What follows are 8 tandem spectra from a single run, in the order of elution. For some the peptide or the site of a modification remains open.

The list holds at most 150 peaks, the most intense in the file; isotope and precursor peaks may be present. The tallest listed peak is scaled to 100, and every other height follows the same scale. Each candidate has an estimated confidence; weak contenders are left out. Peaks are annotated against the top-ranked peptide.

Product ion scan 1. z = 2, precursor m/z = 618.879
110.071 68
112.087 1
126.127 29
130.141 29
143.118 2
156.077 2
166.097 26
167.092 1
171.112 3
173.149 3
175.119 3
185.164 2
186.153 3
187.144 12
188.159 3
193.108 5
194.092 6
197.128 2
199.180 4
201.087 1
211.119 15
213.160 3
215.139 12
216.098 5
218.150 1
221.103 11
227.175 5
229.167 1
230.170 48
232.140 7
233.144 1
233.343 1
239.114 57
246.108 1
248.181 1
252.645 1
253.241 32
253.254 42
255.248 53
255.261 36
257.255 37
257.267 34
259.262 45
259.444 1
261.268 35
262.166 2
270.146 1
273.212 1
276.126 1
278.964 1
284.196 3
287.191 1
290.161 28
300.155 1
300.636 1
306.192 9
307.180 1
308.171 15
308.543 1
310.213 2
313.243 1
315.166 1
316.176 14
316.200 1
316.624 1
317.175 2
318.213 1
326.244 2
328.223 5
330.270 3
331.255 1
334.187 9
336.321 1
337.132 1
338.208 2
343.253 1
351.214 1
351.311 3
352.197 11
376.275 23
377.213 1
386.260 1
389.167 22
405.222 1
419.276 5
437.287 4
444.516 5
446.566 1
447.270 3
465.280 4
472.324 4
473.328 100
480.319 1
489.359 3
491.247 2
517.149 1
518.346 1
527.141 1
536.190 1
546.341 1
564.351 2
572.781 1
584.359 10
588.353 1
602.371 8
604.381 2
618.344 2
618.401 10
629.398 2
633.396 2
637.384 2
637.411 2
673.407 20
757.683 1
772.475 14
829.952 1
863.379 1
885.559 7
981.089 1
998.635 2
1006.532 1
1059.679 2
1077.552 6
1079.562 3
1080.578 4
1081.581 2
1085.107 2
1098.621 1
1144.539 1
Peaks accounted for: 376.275 (y1 +K[TMT6plex]) | 473.328 (y2 +P) | 602.371 (y3 +E) | 673.407 (y4 +A) | 772.475 (y5 +V) | 885.559 (y6 +I) | 998.635 (y7 +L) | 239.114 (b2 +HT) | 352.197 (b3 +L) | 465.280 (b4 +I) | 564.351 (b5 +V) | 584.359 (y3-H2O) | 221.103 (b2-H2O) | 334.187 (b3-H2O) | 447.270 (b4-H2O) | 546.341 (b5-H2O) | 211.119 (a2) | 437.287 (a4) | 284.196 (internal IVA) | 300.155 (internal VAE) | 310.213 (internal TLI-H2O) | 326.244 (internal LIV) | 328.223 (internal TLI) | 110.071 (H immonium) | 230.170 (intact tag) | 126.127 (tag reporter) | 130.141 (tag reporter)
Candidate peptides:
1. HTLIVAEPK[TMT6plex] (0.99)
Mods: a TMT 6/10/11-plex tag on K9
Bonds covered: 7 of 8
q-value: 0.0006
Residues whose order the peaks leave open: H1-T2

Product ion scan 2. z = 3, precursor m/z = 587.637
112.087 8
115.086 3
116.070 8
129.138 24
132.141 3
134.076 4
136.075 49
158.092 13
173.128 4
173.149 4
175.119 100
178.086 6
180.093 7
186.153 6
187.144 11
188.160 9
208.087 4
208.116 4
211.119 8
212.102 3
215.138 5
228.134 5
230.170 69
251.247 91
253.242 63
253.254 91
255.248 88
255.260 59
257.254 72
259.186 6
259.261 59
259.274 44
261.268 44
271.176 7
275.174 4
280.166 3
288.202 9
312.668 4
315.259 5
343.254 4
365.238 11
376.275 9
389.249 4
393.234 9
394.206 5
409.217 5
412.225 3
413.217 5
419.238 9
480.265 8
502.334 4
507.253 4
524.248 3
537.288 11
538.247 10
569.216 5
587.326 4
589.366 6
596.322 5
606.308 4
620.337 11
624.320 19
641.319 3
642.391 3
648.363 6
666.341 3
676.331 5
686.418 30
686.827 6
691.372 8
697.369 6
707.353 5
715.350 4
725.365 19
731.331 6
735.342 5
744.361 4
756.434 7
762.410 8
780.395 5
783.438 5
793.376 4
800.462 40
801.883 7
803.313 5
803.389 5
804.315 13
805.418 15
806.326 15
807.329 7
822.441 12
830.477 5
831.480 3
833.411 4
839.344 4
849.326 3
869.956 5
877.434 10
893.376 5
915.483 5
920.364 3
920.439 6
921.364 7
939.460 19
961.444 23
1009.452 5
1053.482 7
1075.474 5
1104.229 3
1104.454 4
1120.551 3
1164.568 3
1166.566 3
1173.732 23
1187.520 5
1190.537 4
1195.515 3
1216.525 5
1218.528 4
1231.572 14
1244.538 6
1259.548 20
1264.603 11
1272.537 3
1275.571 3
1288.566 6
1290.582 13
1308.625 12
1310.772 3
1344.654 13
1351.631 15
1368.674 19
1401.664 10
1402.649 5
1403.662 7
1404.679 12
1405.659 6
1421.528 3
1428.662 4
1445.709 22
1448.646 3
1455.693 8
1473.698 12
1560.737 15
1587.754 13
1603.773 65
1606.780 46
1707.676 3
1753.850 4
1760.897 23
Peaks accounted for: 175.119 (y1 +R) | 288.202 (y2 +I) | 389.249 (y3 +T) | 502.334 (y4 +L) | 589.366 (y5 +S) | 686.418 (y6 +P) | 800.462 (y7 +N) | 641.319 (y12^2) | 1368.674 (y13 +S) | 393.234 (b1 +[TMT6plex]-Y) | 480.265 (b2 +S) | 537.288 (b3 +G) | 624.320 (b4 +S) | 725.365 (b5 +T) | 961.444 (b7 +VD[Cation:Na]) | 1473.698 (b12) | 158.092 (y1-NH3) | 271.176 (y2-NH3) | 783.438 (y7-NH3) | 920.439 (y8-NH3) | 1120.551 (y10-NH3) | 1264.603 (y12-NH3) | 676.331 (y13-NH3^2) | 606.308 (b4-H2O) | 707.353 (b5-H2O) | 1455.693 (b12-H2O) | 365.238 (a1) | 596.322 (a4) | 697.369 (a5) | 1445.709 (a12) | 1760.897 (p) | 112.087 (R-NH3 immonium) | 136.075 (Y immonium) | 230.170 (intact tag) | 129.138 (tag reporter)
Candidate peptides:
1. [TMT6plex]-YSGSTVDNPSLTIR + a sodium ion in place of a proton (+21.982 Da) (site open) (0.90)
Source protein: Hemicentin (MGAL_10B047027, A0A8B6FU41)
Location: 590-603

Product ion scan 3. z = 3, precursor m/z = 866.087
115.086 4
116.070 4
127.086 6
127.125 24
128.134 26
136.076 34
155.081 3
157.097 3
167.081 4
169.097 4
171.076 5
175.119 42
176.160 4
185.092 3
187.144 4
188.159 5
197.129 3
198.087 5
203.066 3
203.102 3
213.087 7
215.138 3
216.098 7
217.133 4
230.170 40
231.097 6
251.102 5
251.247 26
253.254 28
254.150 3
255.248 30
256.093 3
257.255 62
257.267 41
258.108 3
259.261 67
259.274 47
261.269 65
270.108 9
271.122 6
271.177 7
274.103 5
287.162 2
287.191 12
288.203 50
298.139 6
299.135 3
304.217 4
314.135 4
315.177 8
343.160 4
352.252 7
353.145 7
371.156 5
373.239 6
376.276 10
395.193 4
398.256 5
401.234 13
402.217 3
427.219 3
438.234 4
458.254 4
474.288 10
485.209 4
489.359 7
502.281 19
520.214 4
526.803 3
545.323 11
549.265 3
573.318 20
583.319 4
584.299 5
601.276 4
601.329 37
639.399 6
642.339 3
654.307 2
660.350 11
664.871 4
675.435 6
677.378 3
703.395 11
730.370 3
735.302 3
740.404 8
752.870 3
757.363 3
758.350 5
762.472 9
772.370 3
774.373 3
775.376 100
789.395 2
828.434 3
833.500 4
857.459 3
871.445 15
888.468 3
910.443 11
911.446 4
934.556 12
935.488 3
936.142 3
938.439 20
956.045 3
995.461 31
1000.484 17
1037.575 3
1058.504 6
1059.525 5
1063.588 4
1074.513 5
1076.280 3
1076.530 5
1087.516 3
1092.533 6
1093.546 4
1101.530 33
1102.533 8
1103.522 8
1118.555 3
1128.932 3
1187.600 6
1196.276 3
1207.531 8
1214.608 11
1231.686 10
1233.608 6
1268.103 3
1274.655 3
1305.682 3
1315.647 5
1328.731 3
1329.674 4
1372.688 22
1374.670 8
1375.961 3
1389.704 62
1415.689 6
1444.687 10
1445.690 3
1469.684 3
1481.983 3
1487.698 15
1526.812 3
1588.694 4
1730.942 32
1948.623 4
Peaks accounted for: 175.119 (y1 +R) | 288.203 (y2 +L) | 601.329 (y5 +PSE) | 888.468 (y7 +MR) | 1118.555 (y9 +TE) | 1389.704 (y12 +GTI) | 752.870 (y13^2 +N[Deamidated]) | 287.191 (b1 +[TMT6plex]-G) | 401.234 (b2 +N) | 502.281 (b3 +T) | 573.318 (b4 +A) | 660.350 (b5 +S) | 775.376 (b6 +D) | 938.439 (b7 +Y) | 995.461 (b8 +G) | 1207.531 (b10 +PN[Deamidated]) | 271.177 (y2-NH3) | 583.319 (y5-H2O) | 584.299 (y5-NH3) | 740.404 (y6-NH3) | 871.445 (y7-NH3) | 1000.484 (y8-NH3) | 1101.530 (y9-NH3) | 1214.608 (y10-NH3) | 1372.688 (y12-NH3) | 642.339 (b5-H2O) | 757.363 (b6-H2O) | 758.350 (b6-NH3) | 1074.513 (b9-H2O) | 373.239 (a2) | 474.288 (a3) | 545.323 (a4) | 910.443 (a7) | 127.086 (internal GP-CO) | 155.081 (internal GP) | 157.097 (internal PS-CO) | 167.081 (internal PS-H2O) | 185.092 (internal PS) | 187.144 (internal TI-CO) | 197.129 (internal TI-H2O) | 198.087 (internal NT-H2O) | 203.066 (internal SD) | 203.102 (internal TE-CO) | 213.087 (internal PN[Deamidated]) | 215.138 (internal TI) | 216.098 (internal NT) | 231.097 (internal TE) | 256.093 (internal ASD-H2O) | 270.108 (internal GPN[Deamidated]) | 274.103 (internal ASD) | 314.135 (internal PSE) | 371.156 (internal PN[Deamidated]GT) | 427.219 (internal PSEL) | 136.076 (Y immonium) | 230.170 (intact tag) | 127.125 (tag reporter) | 128.134 (tag reporter) | 911.446 (a7 13C) | 1102.533 (y9-NH3 13C)
Candidate peptides:
1. [TMT6plex]-GNTASDYGPN[Deamidated]GTITEMRPSELR (0.90)
Mods: a TMT 6/10/11-plex tag on the N-terminus and deamidation on N10
Bonds covered: 15 of 21
Source protein: ParB/Sulfiredoxin domain-containing protein (MGAL_10B008105, A0A8B6G794)
Location: 2-23
Residues whose order the peaks leave open: G11-I13, T14-E15, M16-R17, P18-E20

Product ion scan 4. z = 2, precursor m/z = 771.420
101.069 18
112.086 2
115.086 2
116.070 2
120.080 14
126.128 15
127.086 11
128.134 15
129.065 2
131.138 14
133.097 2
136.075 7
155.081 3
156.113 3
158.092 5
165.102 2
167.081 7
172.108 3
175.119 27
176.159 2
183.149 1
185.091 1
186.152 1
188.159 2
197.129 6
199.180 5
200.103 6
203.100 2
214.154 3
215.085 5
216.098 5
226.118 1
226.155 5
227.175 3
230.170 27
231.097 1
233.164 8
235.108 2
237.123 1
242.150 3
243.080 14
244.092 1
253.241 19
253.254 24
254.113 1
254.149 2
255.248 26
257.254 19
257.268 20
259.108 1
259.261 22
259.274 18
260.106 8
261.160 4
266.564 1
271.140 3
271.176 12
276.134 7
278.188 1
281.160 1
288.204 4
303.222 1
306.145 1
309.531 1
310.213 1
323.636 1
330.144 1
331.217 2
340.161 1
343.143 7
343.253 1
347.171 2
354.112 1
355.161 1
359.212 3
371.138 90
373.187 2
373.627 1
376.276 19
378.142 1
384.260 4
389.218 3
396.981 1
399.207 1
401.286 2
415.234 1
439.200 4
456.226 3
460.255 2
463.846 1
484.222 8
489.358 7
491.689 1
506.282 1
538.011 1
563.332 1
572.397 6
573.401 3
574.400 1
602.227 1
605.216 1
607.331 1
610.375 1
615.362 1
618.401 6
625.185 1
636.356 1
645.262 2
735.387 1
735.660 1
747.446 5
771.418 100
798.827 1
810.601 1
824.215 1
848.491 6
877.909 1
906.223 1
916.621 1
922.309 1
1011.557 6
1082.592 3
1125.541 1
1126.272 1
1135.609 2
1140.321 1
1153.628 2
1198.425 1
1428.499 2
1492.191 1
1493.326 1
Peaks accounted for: 376.276 (y1 +K[TMT6plex]) | 489.358 (y2 +I) | 618.401 (y3 +E) | 747.446 (y4 +E) | 848.491 (y5 +T) | 1011.557 (y6 +Y) | 506.282 (y6^2) | 1082.592 (y7 +A) | 1153.628 (y8 +A) | 261.160 (b2 +LF) | 389.218 (b3 +Q) | 460.255 (b4 +A) | 1135.609 (y8-H2O) | 233.164 (a2) | 771.418 (p^2) | 120.080 (F immonium) | 136.075 (Y immonium) | 230.170 (intact tag) | 126.128 (tag reporter) | 128.134 (tag reporter) | 131.138 (tag reporter)
Candidate peptides:
1. LFQAAYTEEIK[TMT6plex] (0.90)
Mods: a TMT 6/10/11-plex tag on K11
Bonds covered: 9 of 10
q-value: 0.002
Residues whose order the peaks leave open: L1-F2

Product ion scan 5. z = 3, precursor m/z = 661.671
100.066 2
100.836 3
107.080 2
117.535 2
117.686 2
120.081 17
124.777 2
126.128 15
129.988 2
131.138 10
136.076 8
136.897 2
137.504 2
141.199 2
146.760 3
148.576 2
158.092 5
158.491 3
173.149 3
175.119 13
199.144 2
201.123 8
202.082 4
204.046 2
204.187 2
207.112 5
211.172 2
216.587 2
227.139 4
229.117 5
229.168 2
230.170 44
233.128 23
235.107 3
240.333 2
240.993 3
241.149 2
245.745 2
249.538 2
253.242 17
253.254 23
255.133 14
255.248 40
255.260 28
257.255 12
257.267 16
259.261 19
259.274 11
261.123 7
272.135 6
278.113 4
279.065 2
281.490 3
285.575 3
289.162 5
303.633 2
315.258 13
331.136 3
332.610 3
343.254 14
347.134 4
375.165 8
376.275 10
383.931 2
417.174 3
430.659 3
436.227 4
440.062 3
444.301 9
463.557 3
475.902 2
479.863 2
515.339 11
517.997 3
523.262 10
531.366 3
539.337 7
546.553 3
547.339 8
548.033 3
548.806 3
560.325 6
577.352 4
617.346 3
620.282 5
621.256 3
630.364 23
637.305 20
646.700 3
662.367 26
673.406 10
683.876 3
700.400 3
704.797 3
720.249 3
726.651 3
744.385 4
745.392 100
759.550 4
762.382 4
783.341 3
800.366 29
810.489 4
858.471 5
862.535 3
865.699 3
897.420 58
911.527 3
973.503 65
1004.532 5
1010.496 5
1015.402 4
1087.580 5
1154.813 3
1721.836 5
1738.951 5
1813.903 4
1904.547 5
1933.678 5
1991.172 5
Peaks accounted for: 175.119 (y1 +R) | 289.162 (y2 +N) | 436.227 (y3 +F) | 523.262 (y4 +S) | 637.305 (y5 +N) | 800.366 (y6 +Y) | 897.420 (y7 +P) | 1010.496 (y8 +L) | 343.254 (b1 +[TMT6plex]-L) | 444.301 (b2 +T) | 515.339 (b3 +A) | 630.364 (b4 +D) | 745.392 (b5 +D) | 858.471 (b6 +L) | 973.503 (b7 +D) | 158.092 (y1-NH3) | 272.135 (y2-NH3) | 620.282 (y5-NH3) | 783.341 (y6-NH3) | 315.258 (a1) | 201.123 (internal DL-CO) | 202.082 (internal NS) | 207.112 (internal SF-CO) | 229.117 (internal DL) | 233.128 (internal PY-CO) | 235.107 (internal SF) | 261.123 (internal PY) | 278.113 (internal YN) | 375.165 (internal PYN) | 120.081 (F immonium) | 136.076 (Y immonium) | 230.170 (intact tag) | 126.128 (tag reporter) | 131.138 (tag reporter)
Candidate peptides:
1. [TMT6plex]-LTADDLDLPYNSFNR (0.75)

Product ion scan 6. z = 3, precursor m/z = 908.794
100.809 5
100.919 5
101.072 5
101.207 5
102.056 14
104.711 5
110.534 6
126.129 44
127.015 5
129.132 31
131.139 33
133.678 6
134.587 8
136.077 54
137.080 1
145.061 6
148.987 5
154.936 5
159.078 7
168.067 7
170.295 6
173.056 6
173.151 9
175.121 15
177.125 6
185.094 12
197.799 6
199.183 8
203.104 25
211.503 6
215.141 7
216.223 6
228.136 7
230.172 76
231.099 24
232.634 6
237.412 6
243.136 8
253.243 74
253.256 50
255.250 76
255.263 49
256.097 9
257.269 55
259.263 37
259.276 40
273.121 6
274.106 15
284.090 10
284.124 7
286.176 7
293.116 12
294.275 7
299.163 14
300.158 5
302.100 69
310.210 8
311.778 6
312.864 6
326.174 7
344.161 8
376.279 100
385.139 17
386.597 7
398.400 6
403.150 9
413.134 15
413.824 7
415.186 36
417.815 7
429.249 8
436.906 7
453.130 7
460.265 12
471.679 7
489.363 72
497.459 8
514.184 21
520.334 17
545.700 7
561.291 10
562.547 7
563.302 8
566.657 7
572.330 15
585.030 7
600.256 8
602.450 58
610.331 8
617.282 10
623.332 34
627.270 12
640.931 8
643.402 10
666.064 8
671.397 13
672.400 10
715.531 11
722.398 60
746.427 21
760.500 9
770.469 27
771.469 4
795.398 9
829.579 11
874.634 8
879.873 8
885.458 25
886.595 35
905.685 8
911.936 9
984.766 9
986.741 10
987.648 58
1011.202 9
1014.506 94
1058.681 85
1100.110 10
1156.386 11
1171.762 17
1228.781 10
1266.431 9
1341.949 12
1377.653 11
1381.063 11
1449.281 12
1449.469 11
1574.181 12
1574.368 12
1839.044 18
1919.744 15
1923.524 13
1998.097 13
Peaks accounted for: 376.279 (y1 +K[TMT6plex]) | 520.334 (y3 +GS) | 746.427 (y5 +PE) | 610.331 (y10^2) | 460.265 (b2 +[TMT6plex]-TE) | 623.332 (b3 +Y) | 722.398 (b4 +V) | 885.458 (b5 +Y) | 1014.506 (b6 +E) | 1377.653 (b9 +YEA) | 911.936 (y15-NH3^2) | 256.097 (internal EGS-H2O) | 274.106 (internal EGS) | 286.176 (internal LAT) | 101.072 (Q immonium) | 102.056 (E immonium) | 136.077 (Y immonium) | 230.172 (intact tag) | 126.129 (tag reporter) | 129.132 (tag reporter) | 131.139 (tag reporter) | 137.080 (Y immonium 13C)
Candidate peptides:
1. [TMT6plex]-TEYVYEYEAQLATGMPEGSK[TMT6plex] (0.90)
Mods: a TMT 6/10/11-plex tag on the N-terminus and a TMT 6/10/11-plex tag on K20
Bonds covered: 10 of 19
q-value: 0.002
Source protein: Vitellogenin (MGAL_10B083961, A0A8B6F3S5)
Location: 28-47
Peptide ends: one end was not made by the enzyme
Residues whose order the peaks leave open: T1-E2, Y7-A9, L11-M15, P16-E17, G18-S19

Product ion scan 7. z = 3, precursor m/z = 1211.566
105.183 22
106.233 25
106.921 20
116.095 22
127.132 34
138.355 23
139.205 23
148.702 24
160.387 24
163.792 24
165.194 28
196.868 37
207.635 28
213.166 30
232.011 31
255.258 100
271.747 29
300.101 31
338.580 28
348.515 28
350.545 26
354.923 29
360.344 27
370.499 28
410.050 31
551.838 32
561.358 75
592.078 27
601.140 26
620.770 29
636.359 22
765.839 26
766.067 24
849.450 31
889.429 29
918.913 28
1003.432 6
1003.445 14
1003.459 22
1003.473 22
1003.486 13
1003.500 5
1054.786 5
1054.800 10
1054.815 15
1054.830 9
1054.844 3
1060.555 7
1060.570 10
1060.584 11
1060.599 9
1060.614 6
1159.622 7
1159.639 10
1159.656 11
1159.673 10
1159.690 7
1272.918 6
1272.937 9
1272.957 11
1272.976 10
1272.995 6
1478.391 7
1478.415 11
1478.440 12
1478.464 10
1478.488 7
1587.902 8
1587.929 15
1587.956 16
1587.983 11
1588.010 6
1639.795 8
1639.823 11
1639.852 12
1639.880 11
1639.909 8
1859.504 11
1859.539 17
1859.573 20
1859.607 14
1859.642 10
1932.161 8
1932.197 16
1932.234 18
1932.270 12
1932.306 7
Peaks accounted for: 561.358 (y3 +GQK[TMT6plex]) | 889.429 (b6) | 1003.459 (b7 +N) | 127.132 (tag reporter)
Candidate peptides:
1. [TMT6plex]-SNTQDNNPYDAESSMQYSLYAFSNNGQK[TMT6plex] as its M+1 isotope (0.40)
2. [TMT6plex]-SNTQDNNPYDAESSMQYSLYAFSNN[Deamidated]GQK[TMT6plex] (0.20)
Deamidation and a 13C precursor both add about 1 Da.

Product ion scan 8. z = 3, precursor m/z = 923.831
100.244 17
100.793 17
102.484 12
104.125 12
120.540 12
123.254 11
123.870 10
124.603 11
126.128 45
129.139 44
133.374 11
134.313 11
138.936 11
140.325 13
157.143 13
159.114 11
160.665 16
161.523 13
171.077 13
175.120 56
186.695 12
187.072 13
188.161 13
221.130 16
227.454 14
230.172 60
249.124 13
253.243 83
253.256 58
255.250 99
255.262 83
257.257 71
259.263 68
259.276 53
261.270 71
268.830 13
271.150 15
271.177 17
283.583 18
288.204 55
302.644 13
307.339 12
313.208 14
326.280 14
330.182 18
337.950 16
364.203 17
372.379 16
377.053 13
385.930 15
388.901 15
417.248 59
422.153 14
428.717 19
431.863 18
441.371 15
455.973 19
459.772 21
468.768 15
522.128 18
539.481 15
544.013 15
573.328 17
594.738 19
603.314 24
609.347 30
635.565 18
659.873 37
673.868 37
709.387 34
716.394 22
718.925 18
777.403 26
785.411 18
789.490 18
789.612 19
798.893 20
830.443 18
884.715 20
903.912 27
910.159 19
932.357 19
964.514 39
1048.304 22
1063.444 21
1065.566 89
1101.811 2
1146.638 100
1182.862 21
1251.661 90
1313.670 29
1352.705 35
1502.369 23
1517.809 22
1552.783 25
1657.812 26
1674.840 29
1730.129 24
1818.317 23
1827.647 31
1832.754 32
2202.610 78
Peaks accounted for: 175.120 (y1 +R) | 288.204 (y2 +I) | 417.248 (y3 +E) | 603.314 (y5 +AD) | 716.394 (y6 +L) | 964.514 (y8 +FT) | 1065.566 (y9 +T) | 1251.661 (y11 +SV) | 1352.705 (y12 +T) | 1552.783 (y14 +EA) | 789.490 (b3 +[TMT6plex]-SK[TMT6plex]D) | 459.772 (b4^2 +E) | 1146.638 (b6 +VE) | 609.347 (b7^2 +A) | 673.868 (b8^2 +E) | 709.387 (b9^2 +A) | 271.177 (y2-NH3) | 230.172 (intact tag) | 126.128 (tag reporter) | 129.139 (tag reporter)
Candidate peptides:
1. [TMT6plex]-SK[TMT6plex]DEVEAEATSVTFTLADEIR (0.90)
Mods: a TMT 6/10/11-plex tag on the N-terminus and a TMT 6/10/11-plex tag on K2
Bonds covered: 14 of 20
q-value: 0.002
Source protein: Vitellogenin (MGAL_10B083961, A0A8B6F3S5)
Location: 366-386
Peptide ends: one end was not made by the enzyme
Residues whose order the peaks leave open: S1-D3, V5-E6, S11-V12, F14-T15, A17-D18

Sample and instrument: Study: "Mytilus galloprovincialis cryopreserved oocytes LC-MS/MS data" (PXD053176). The sample derives from Mytilus galloprovincialis. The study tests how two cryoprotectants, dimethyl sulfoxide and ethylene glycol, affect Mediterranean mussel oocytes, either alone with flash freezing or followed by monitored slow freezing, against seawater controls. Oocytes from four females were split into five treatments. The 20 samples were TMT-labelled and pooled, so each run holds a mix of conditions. The sample: material: oocytes; multiplexed conditions: seawater control, DMSO 1.5 M, ethylene glycol 1.5 M, each cryoprotectant with flash freezing or monitored slow freezing; fraction: 3. Proteins were proteolysed with trypsin. Instrument = LTQ Orbitrap Elite.